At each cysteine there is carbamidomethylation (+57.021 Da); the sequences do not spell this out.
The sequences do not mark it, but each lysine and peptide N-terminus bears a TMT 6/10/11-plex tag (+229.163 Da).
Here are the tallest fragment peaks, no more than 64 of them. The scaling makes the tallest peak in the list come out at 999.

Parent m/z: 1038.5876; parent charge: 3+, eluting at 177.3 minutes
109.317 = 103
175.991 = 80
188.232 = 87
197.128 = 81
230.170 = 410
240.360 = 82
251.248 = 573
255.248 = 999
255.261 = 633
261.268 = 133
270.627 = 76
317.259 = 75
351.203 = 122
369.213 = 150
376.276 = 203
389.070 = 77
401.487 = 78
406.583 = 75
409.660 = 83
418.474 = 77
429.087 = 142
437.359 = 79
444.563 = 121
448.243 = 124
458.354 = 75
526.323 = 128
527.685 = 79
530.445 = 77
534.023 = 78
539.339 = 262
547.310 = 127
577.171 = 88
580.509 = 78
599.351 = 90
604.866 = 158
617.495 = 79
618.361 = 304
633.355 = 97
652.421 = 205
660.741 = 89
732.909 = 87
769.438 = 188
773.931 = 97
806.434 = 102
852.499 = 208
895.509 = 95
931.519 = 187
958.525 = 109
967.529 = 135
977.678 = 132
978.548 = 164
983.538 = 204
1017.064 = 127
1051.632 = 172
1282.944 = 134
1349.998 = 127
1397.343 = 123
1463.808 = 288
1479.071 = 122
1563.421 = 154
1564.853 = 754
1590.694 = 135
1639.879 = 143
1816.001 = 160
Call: SMVFKPSPMTPVTAVVMAEIYK (99%)
Elemental formula: C135[13C]12H240N27[15N]3O36S3
Precursor mass error: +2.0 ppm
Bonds covered: 12 of 21
Source protein: Aldehyde dehydrogenase 9 family, member A1a, tandem duplicate 2 (A0A3Q2CWT6)
Protein positions: 187-208
Precursor neutral mass: 3112.741 Da
Annotation:
- 230.170: cleaved tag
- 369.213: internal-PVTA
- 376.276: y1
- 448.243: b2
- 526.323: b5²⁺
- 539.339: y2
- 547.310: b3
- 618.361: b7²⁺
- 652.421: y3
- 773.931: b10-H2O²⁺
- 852.499: y5
- 931.519: b13²⁺
- 958.525: b14-NH3²⁺
- 983.538: y6
- 1051.632: b5
- 1463.808: b9
- 1564.853: b10

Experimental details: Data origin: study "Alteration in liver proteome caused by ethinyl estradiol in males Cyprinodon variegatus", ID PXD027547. Sampled organism(s): Cyprinodon variegatus. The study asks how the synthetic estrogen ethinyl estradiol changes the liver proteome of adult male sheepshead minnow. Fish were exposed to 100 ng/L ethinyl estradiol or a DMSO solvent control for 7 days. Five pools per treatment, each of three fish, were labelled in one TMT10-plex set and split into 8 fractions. Sample conditions: run type: fraction series; material: liver; sex: male; TMT mix: 5 ethinyl estradiol 100 ng/L pools and 5 solvent control (DMSO) pools; time: 7 days exposure. Cleavage enzyme: trypsin. Mass spectrometer: LTQ Orbitrap Elite.